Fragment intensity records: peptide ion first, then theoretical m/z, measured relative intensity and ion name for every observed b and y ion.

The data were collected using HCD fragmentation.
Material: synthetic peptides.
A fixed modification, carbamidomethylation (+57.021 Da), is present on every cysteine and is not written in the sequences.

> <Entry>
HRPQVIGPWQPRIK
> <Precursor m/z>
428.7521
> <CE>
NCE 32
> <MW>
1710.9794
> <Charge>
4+
idx | m/z | Abund | annotation
1 | 147.113 | 0.107 | y1+
2 | 147.587 | 0.013 | b2++
3 | 257.179 | 0.084 | y4++
4 | 260.143 | 0.122 | b4++
5 | 260.197 | 0.030 | y2+
6 | 294.167 | 0.098 | b2+
7 | 309.677 | 0.176 | b5++
8 | 357.866 | 0.035 | b9+++
9 | 366.219 | 0.077 | b6++
10 | 394.730 | 0.976 | b7++
11 | 414.248 | 0.013 | y6++
12 | 416.298 | 0.033 | y3+
13 | 443.256 | 0.222 | b8++
14 | 462.774 | 0.018 | y7++
15 | 484.937 | 0.022 | b12+++
16 | 491.285 | 0.043 | y8++
17 | 513.351 | 1.000 | y4+
18 | 519.279 | 0.111 | b4+
19 | 536.296 | 0.051 | b9++
20 | 618.347 | 0.194 | b5+
21 | 641.409 | 0.137 | y5+
22 | 731.431 | 0.108 | b6+
23 | 788.453 | 0.222 | b7+
24 | 827.489 | 0.046 | y6+
25 | 981.563 | 0.007 | y8+
26 | 1071.585 | 0.008 | b9+

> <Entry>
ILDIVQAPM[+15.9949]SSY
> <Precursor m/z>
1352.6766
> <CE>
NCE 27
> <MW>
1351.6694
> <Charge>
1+
idx | m/z | Abund | annotation
1 | 227.175 | 0.007 | b2+
2 | 269.113 | 0.001 | y2+
3 | 342.202 | 0.081 | b3+
4 | 356.145 | 0.002 | y3+
5 | 455.286 | 0.058 | b4+
6 | 503.181 | 0.019 | y4+
7 | 554.355 | 0.059 | b5+
8 | 600.233 | 1.000 | y5+
9 | 671.271 | 0.289 | y6+
10 | 682.413 | 0.065 | b6+
11 | 753.451 | 0.257 | b7+
12 | 799.329 | 0.078 | y7+
13 | 850.503 | 0.009 | b8+
14 | 898.398 | 0.027 | y8+
15 | 997.539 | 0.007 | b9+
16 | 1011.482 | 0.004 | y9+
17 | 1084.571 | 0.009 | b10+
18 | 1126.509 | 0.002 | y10+
19 | 1171.603 | 0.010 | b11+

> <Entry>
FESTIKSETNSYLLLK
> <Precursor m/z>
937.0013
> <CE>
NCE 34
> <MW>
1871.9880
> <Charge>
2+
idx | m/z | Abund | annotation
1 | 147.113 | 0.772 | y1+
2 | 260.197 | 0.462 | y2+
3 | 277.118 | 1.000 | b2+
4 | 364.150 | 0.220 | b3+
5 | 373.281 | 0.502 | y3+
6 | 465.198 | 0.275 | b4+
7 | 486.365 | 0.144 | y4+
8 | 612.791 | 0.302 | b11++
9 | 798.946 | 0.210 | y14++
10 | 922.452 | 0.117 | b8+
11 | 951.551 | 0.119 | y8+
12 | 1080.594 | 0.178 | y9+
13 | 1167.626 | 0.833 | y10+
14 | 1224.574 | 0.364 | b11+
15 | 1295.721 | 0.651 | y11+
16 | 1387.638 | 0.116 | b12+
17 | 1500.722 | 0.135 | b13+
18 | 1596.884 | 0.149 | y14+

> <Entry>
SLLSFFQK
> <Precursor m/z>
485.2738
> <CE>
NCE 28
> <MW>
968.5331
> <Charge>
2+
idx | m/z | Abund | annotation
1 | 147.113 | 0.091 | y1+
2 | 201.123 | 0.648 | b2+
3 | 275.171 | 0.052 | y2+
4 | 314.207 | 0.082 | b3+
5 | 385.216 | 0.091 | y6++
6 | 422.240 | 0.064 | y3+
7 | 569.308 | 0.122 | y4+
8 | 656.340 | 0.600 | y5+
9 | 695.376 | 0.064 | b6+
10 | 769.424 | 1.000 | y6+

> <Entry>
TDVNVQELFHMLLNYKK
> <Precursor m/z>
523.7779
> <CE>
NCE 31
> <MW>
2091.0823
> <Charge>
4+
idx | m/z | Abund | annotation
1 | 147.113 | 0.407 | y1+
2 | 217.082 | 0.696 | b2+
3 | 275.208 | 0.110 | y2+
4 | 316.150 | 0.198 | b3+
5 | 430.193 | 0.469 | b4+
6 | 436.250 | 0.127 | y10+++
7 | 438.271 | 0.141 | y3+
8 | 523.794 | 1.000 | y8++
9 | 529.262 | 0.230 | b5+
10 | 552.314 | 0.166 | y4+
11 | 554.973 | 0.100 | y13+++
12 | 597.329 | 0.201 | y9++
13 | 653.871 | 0.237 | y10++
14 | 665.398 | 0.161 | y5+
15 | 718.392 | 0.495 | y11++
16 | 778.482 | 0.181 | y6+
17 | 782.421 | 0.481 | y12++
18 | 831.955 | 0.301 | y13++
19 | 888.977 | 0.371 | y14++
20 | 909.523 | 0.181 | y7+
21 | 1046.582 | 0.150 | y8+

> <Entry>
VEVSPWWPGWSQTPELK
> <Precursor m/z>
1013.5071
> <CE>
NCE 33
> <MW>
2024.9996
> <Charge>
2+
idx | m/z | Abund | annotation
1 | 147.113 | 0.021 | y1+
2 | 229.118 | 0.258 | b2+
3 | 260.197 | 0.052 | y2+
4 | 328.187 | 0.065 | b3+
5 | 415.219 | 0.048 | b4+
6 | 486.292 | 0.241 | y4+
7 | 512.271 | 0.028 | b5+
8 | 571.796 | 0.025 | y10++
9 | 587.340 | 0.084 | y5+
10 | 664.835 | 0.053 | y11++
11 | 698.351 | 0.068 | b6+
12 | 715.398 | 0.030 | y6+
13 | 802.430 | 0.114 | y7+
14 | 806.401 | 0.030 | y13++
15 | 849.917 | 0.015 | y14++
16 | 884.430 | 0.058 | b7+
17 | 988.510 | 0.037 | y8+
18 | 1045.531 | 0.080 | y9+
19 | 1142.584 | 1.000 | y10+
20 | 1328.663 | 0.152 | y11+
21 | 1514.743 | 0.019 | y12+
22 | 1611.795 | 0.058 | y13+
23 | 1698.828 | 0.006 | y14+

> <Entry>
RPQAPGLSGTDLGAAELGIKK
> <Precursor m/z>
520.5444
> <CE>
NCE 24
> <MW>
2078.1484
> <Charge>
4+
idx | m/z | Abund | annotation
1 | 147.113 | 0.128 | y1+
2 | 191.614 | 0.027 | b3++
3 | 254.161 | 0.052 | b2+
4 | 275.658 | 0.058 | b5++
5 | 304.169 | 0.071 | b6++
6 | 360.711 | 0.077 | b7++
7 | 382.220 | 0.093 | b3+
8 | 404.227 | 0.053 | b8++
9 | 443.771 | 0.072 | y9++
10 | 453.257 | 0.468 | b4+
11 | 500.314 | 0.062 | y10++
12 | 542.974 | 0.254 | y17+++
13 | 557.827 | 0.100 | y11++
14 | 607.331 | 0.745 | b6+
15 | 636.862 | 0.530 | y13++
16 | 680.378 | 1.000 | y14++
17 | 720.415 | 0.272 | b7+
18 | 736.920 | 0.123 | y15++
19 | 758.477 | 0.061 | y7+
20 | 765.430 | 0.128 | y16++
21 | 813.957 | 0.121 | y17++
22 | 886.536 | 0.087 | y9+

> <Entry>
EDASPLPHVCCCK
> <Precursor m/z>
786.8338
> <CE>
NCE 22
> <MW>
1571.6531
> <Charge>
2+
idx | m/z | Abund | annotation
1 | 147.113 | 0.052 | y1+
2 | 307.143 | 0.044 | y2+
3 | 316.114 | 0.111 | b3+
4 | 403.146 | 0.194 | b4+
5 | 467.174 | 0.044 | y3+
6 | 480.696 | 0.089 | y7++
7 | 500.199 | 0.047 | b5+
8 | 537.238 | 0.039 | y8++
9 | 585.764 | 0.763 | y9++
10 | 613.283 | 0.278 | b6+
11 | 627.205 | 0.215 | y4+
12 | 629.280 | 0.282 | y10++
13 | 664.799 | 0.812 | y11++
14 | 722.312 | 0.129 | y12++
15 | 726.273 | 0.117 | y5+
16 | 946.463 | 0.154 | b9+
17 | 960.385 | 1.000 | y7+
18 | 1073.469 | 0.055 | y8+
19 | 1170.522 | 0.449 | y9+
20 | 1257.554 | 0.064 | y10+
21 | 1266.524 | 0.041 | b11+

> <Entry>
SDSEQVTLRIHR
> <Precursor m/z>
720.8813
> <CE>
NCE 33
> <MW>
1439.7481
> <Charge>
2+
idx | m/z | Abund | annotation
1 | 175.119 | 0.468 | y1+
2 | 203.066 | 0.052 | b2+
3 | 290.098 | 0.033 | b3+
4 | 312.178 | 0.057 | y2+
5 | 398.251 | 0.012 | y6++
6 | 419.141 | 0.034 | b4+
7 | 425.262 | 0.059 | y3+
8 | 447.785 | 0.022 | y7++
9 | 511.815 | 0.189 | y8++
10 | 547.199 | 0.052 | b5+
11 | 576.336 | 0.025 | y9++
12 | 619.852 | 1.000 | y10++
13 | 646.268 | 0.018 | b6+
14 | 747.316 | 0.010 | b7+
15 | 795.495 | 0.024 | y6+
16 | 894.563 | 0.020 | y7+
17 | 1016.501 | 0.053 | b9+
18 | 1129.585 | 0.045 | b10+
19 | 1266.644 | 0.230 | b11+

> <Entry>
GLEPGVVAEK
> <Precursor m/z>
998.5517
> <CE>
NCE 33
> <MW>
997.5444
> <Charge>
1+
idx | m/z | Abund | annotation
1 | 147.113 | 0.051 | y1+
2 | 171.113 | 0.086 | b2+
3 | 276.155 | 0.057 | y2+
4 | 300.155 | 0.080 | b3+
5 | 347.193 | 0.245 | y3+
6 | 446.261 | 0.371 | y4+
7 | 454.230 | 0.109 | b5+
8 | 545.329 | 0.049 | y5+
9 | 553.298 | 0.386 | b6+
10 | 602.351 | 0.047 | y6+
11 | 652.366 | 0.156 | b7+
12 | 699.404 | 1.000 | y7+
13 | 723.404 | 0.100 | b8+
14 | 828.446 | 0.071 | y8+
15 | 852.446 | 0.050 | b9+

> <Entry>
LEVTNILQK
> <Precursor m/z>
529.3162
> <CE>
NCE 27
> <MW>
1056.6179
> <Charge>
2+
idx | m/z | Abund | annotation
1 | 147.113 | 0.064 | y1+
2 | 243.134 | 0.827 | b2+
3 | 275.171 | 0.072 | y2+
4 | 342.202 | 0.071 | b3+
5 | 358.719 | 0.011 | y6++
6 | 388.255 | 0.091 | y3+
7 | 408.253 | 0.053 | y7++
8 | 443.250 | 0.019 | b4+
9 | 472.774 | 0.006 | y8++
10 | 501.340 | 0.038 | y4+
11 | 557.293 | 0.016 | b5+
12 | 615.382 | 0.123 | y5+
13 | 670.377 | 0.035 | b6+
14 | 716.430 | 0.463 | y6+
15 | 783.461 | 0.010 | b7+
16 | 815.499 | 1.000 | y7+
17 | 911.520 | 0.011 | b8+
18 | 944.541 | 0.200 | y8+

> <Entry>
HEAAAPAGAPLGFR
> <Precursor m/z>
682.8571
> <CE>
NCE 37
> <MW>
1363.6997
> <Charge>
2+
idx | m/z | Abund | annotation
1 | 175.119 | 0.174 | y1+
2 | 267.109 | 0.943 | b2+
3 | 322.187 | 0.017 | y2+
4 | 338.146 | 0.324 | b3+
5 | 379.209 | 0.040 | y3+
6 | 409.183 | 0.377 | b4+
7 | 443.251 | 0.018 | y9++
8 | 480.220 | 0.215 | b5+
9 | 577.273 | 0.008 | b6+
10 | 589.346 | 0.149 | y5+
11 | 660.383 | 0.038 | y6+
12 | 705.331 | 0.019 | b8+
13 | 717.404 | 0.100 | y7+
14 | 776.369 | 0.021 | b9+
15 | 788.441 | 0.083 | y8+
16 | 885.494 | 1.000 | y9+
17 | 956.531 | 0.272 | y10+
18 | 1027.568 | 0.235 | y11+
19 | 1098.605 | 0.561 | y12+
20 | 1227.648 | 0.240 | y13+

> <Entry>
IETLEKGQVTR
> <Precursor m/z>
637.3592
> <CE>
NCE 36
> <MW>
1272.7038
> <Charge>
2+
idx | m/z | Abund | annotation
1 | 175.119 | 0.217 | y1+
2 | 243.134 | 0.705 | b2+
3 | 276.167 | 0.097 | y2+
4 | 344.182 | 0.389 | b3+
5 | 344.709 | 0.119 | y6++
6 | 375.235 | 0.091 | y3+
7 | 409.230 | 0.067 | y7++
8 | 457.266 | 0.023 | b4+
9 | 465.772 | 0.155 | y8++
10 | 503.294 | 0.055 | y4+
11 | 516.296 | 0.342 | y9++
12 | 560.315 | 1.000 | y5+
13 | 580.817 | 0.245 | y10++
14 | 688.410 | 0.827 | y6+
15 | 817.453 | 0.894 | y7+
16 | 930.537 | 0.423 | y8+
17 | 1031.584 | 0.675 | y9+
18 | 1160.627 | 0.162 | y10+